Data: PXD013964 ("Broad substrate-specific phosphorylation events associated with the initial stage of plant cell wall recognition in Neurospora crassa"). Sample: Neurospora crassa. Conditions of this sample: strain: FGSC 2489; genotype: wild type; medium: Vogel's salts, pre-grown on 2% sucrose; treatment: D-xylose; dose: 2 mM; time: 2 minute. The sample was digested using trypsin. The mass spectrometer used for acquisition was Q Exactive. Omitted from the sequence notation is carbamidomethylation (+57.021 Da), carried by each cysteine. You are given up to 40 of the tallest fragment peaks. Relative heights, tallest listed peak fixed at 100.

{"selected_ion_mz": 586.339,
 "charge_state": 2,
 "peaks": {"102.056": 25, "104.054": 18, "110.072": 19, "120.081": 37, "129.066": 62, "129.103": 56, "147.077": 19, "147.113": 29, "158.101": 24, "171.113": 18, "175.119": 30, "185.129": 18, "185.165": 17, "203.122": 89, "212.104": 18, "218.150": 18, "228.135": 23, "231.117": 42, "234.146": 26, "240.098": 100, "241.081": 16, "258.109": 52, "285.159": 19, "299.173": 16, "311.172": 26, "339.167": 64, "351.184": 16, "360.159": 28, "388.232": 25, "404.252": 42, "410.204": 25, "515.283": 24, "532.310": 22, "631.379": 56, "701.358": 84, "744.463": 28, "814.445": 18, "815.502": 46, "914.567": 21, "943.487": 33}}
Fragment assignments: 102.056 is a1, 129.103 is y1-H2O, 147.113 is y1, 171.113 is VA internal, 185.129 is AI internal, 228.135 is QV internal, 234.146 is y2, 240.098 is b2-H2O, 241.081 is b2-NH3, 258.109 is b2, 285.159 is VQG internal, 299.173 is QVA internal, 339.167 is b3-H2O, 404.252 is y4, 410.204 is b4-H2O, 515.283 is y5-NH3, 532.310 is y5, 631.379 is y6, 744.463 is y7, 815.502 is y8, 914.567 is y9
Possible peptides:
  EQVAIVQGLSK (confidence 99%)
Elemental formula: C51H90N14O17
Theoretical neutral mass: 1170.6608 Da
Source protein: D-lactate dehydrogenase (cytochrome) (NCU00904, Q7SCV2)
Position in protein: 414-424
Observed mass: 1170.663 Da